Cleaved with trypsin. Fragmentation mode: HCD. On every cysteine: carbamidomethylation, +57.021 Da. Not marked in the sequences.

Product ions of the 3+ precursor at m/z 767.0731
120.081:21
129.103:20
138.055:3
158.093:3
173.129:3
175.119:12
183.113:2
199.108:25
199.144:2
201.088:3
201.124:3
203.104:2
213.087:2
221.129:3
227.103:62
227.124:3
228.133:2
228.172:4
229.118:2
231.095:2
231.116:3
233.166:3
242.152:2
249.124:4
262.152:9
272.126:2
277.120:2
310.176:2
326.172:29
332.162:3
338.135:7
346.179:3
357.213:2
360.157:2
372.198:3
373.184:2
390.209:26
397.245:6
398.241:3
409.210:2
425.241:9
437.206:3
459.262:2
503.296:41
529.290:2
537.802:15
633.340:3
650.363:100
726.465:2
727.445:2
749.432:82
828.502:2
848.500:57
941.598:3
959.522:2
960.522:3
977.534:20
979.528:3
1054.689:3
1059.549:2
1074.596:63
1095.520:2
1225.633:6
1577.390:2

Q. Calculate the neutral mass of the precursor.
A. 2298.197 Da, where the mass equals 3 times (m/z − 1.00728).

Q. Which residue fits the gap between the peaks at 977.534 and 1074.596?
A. It works out to 97.062, which fits proline (P) (residue mass 97.053).

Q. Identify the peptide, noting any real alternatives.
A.
#1 VKSISMTTFTEPEVVFLQSR - 0.98

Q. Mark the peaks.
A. 120.081 -> F immonium | 158.093 -> y1-NH3 | 173.129 -> SI-CO internal | 175.119 -> y1 | 183.113 -> SI-H2O internal | 199.108 -> EP-CO internal | 199.144 -> VV internal | 201.124 -> SI internal | 203.104 -> TT internal | 221.129 -> TF-CO internal | 227.103 -> EP internal | 228.172 -> b2 | 229.118 -> EV internal | 231.116 -> TF-H2O internal | 242.152 -> LQ internal | 249.124 -> TF internal | 262.152 -> y2 | 326.172 -> PEV internal | 332.162 -> ISM internal | 372.198 -> y3-H2O | 373.184 -> y3-NH3 | 390.209 -> y3 | 425.241 -> PEVV internal | 503.296 -> y4 | 529.290 -> y9-NH3^2 | 537.802 -> y9^2 | 633.340 -> y5-NH3 | 650.363 -> y5 | 749.432 -> y6 | 848.500 -> y7 | 960.522 -> y8-NH3 | 977.534 -> y8 | 1074.596 -> y9

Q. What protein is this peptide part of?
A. Arf-GAP domain and FG repeat-containing protein 2 (AGFG2, O95081), residues 83 to 102.

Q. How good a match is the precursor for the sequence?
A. Taking 767.0716 as the calculated m/z, the error equals +2.0 ppm.